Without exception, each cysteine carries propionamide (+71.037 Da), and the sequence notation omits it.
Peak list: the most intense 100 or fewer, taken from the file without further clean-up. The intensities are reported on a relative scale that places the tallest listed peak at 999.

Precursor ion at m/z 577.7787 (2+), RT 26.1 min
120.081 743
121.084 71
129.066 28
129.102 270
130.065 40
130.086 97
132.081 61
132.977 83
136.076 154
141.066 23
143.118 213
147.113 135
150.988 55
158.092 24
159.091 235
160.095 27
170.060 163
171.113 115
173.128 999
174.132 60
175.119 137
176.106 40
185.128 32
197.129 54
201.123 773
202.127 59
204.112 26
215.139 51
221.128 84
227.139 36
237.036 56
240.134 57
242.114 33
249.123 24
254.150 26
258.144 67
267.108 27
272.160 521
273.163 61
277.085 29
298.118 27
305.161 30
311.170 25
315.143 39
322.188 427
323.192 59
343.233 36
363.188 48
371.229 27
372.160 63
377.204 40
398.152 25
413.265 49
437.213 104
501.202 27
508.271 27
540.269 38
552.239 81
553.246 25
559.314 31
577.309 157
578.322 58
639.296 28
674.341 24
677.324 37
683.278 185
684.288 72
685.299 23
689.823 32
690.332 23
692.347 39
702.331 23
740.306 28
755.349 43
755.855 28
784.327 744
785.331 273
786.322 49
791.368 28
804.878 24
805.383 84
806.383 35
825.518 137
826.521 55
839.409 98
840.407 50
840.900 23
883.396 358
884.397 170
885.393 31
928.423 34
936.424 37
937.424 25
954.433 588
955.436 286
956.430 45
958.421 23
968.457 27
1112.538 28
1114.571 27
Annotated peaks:
120.081  immonium F
121.084  immonium F isotope
143.118  AV-CO internal
158.092  y1-NH3
171.113  AV internal
173.128  a2
174.132  a2 isotope
175.119  y1
185.128  LA internal
201.123  b2
202.127  b2 isotope
254.150  b3-H2O
272.160  b3
273.163  b3 isotope
305.161  y2-NH3
322.188  y2
323.192  y2 isotope
343.233  a4
371.229  b4
437.213  y3
552.239  y4
553.246  y4 isotope
683.278  y5
784.327  y6
785.331  y6 isotope
883.396  y7
884.397  y7 isotope
885.393  y7 2nd isotope
936.424  y8-H2O
937.424  y8-H2O isotope
954.433  y8
955.436  y8 isotope
Best hit: SLAVTMDDFR
Chance of being right: 0.99
Could also be: none in contention
Mass error: -0.8 ppm | Explained intensity: 66% | Protein match: Transitional endoplasmic reticulum ATPase (Vcp, Q01853) | Neutral mass: 1153.543 Da | Termini: one end was not made by the enzyme | Order not fixed by the main ion series: S1-L2

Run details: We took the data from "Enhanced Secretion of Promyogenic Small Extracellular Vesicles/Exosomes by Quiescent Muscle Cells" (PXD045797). Sample: Mus musculus. Experimental condition: strain: C2C12A2 myoblast subclone; material: small extracellular vesicles (exosomes) from culture supernatant; extract: ultracentrifugation exosome pellet, SDS-PAGE in-gel trypsin digest. Peptides were generated by digestion with trypsin. For these measurements the instrument was Orbitrap Exploris 240 and fragmentation was done by HCD.